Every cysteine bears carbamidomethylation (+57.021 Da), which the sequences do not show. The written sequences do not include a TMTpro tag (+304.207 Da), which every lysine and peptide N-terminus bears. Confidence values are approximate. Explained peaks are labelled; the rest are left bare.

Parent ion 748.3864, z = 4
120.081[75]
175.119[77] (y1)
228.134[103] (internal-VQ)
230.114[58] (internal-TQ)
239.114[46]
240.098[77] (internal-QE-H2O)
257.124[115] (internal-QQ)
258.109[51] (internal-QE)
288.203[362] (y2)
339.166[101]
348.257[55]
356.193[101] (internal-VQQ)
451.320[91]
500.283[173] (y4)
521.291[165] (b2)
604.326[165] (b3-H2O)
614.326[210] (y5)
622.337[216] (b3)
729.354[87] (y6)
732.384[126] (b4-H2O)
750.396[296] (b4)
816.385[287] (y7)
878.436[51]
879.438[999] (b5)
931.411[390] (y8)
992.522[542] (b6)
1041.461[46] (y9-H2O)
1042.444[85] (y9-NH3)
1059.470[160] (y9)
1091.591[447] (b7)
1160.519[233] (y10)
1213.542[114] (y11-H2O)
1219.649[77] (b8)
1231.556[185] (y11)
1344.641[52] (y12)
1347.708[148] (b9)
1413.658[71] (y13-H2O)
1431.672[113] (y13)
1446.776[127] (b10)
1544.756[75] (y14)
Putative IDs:
* SETQELVQQVLSLATQDSDNPDLR	high
Molecular formula: C119[13C]7H209N33[15N]2O48; Error: +0.0 ppm; Backbone bonds with an ion: 21 of 23; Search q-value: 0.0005; Source protein: AP-2 complex subunit beta (Ap2b1, P62944); Location: 497-520; Species: Rattus norvegicus; Specificity: one end was not made by the enzyme; Residues the ladder does not order: S1-E2, P21-D22

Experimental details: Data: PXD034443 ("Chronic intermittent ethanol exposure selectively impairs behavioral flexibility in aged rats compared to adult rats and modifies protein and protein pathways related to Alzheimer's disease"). The sample comes from Rattus norvegicus. Protease for the digest: trypsin. Acquired on Q Exactive HF.